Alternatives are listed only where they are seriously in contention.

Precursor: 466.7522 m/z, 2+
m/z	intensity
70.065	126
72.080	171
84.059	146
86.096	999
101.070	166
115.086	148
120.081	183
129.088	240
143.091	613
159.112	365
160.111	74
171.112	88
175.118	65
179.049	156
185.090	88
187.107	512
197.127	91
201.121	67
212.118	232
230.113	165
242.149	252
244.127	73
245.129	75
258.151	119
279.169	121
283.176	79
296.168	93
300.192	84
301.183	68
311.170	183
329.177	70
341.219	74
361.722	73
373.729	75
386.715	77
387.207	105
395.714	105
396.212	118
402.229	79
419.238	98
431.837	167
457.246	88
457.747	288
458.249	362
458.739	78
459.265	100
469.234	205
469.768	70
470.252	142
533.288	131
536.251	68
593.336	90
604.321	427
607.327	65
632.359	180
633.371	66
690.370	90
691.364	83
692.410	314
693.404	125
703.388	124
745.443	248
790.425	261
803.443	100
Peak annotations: 175.118 is y1 | 419.238 is y3 | 533.288 is y4 | 604.321 is y5 | 703.388 is y6 | 790.425 is y7 | 395.714 is y7++ | 230.113 is b3 | 329.177 is b4 | 386.715 is y7-H2O++ | 311.170 is b4-H2O | 115.086 is a2 | 301.183 is a4 | 457.747 is precursor-H2O++ | 72.080 is immonium V | 86.096 is immonium L/I
Suggested sequence: AASVANMLR (secure, 99%)
Chemical formula: C38H69N13O12S
Calculated mass: 931.4909 Da
Backbone bonds with an ion: 6 of 8
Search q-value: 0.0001
Species: Methylotuvimicrobium alcaliphilum
Observed mass: 931.490 Da
Order not shown by the fragments: M7-L8

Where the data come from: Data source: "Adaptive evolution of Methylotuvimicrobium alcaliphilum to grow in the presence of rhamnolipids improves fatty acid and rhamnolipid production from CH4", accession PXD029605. Sample organism: Methylotuvimicrobium alcaliphilum 20Z. Sample details: material: cells; medium: Pi medium with methane. Protease: trypsin. The instrument in this experiment was 6550 iFunnel Q-TOF LC/MS.